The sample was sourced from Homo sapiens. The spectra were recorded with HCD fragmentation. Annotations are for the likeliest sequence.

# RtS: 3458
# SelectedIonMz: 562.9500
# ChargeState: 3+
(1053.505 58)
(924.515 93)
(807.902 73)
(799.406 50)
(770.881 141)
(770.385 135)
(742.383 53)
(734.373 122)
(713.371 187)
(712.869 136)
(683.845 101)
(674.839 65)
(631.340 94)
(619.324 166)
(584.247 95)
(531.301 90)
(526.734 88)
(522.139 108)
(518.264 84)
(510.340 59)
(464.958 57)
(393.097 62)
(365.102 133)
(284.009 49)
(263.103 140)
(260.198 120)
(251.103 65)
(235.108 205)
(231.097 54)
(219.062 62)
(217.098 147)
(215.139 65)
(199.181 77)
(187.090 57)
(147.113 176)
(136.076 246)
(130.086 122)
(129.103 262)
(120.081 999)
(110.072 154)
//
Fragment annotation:
ion	m/z
y1+ +K	147.113
y2+ +I	260.198
y4+ +HI	510.340
y8++	531.301
y10++ +AE	631.340
y11++ +Y	712.869
y12++ +D	770.385
b2+ +FD	263.103
y1-H2O+	129.103
y1-NH3+	130.086
a2+	235.108
imm H	110.072
imm F	120.081
imm Y	136.076
y11++ iso1	713.371
y12++ iso1	770.881
Match: FDYAEHDLWHIIK
Chance of being right: 99%
Modifications: none; Monoisotopic mass: 1685.8202 Da; Precursor mass error: +4.7 ppm; Intensity explained: 62%; Order taken from the database: A4-E5, H6-W9, H10-I11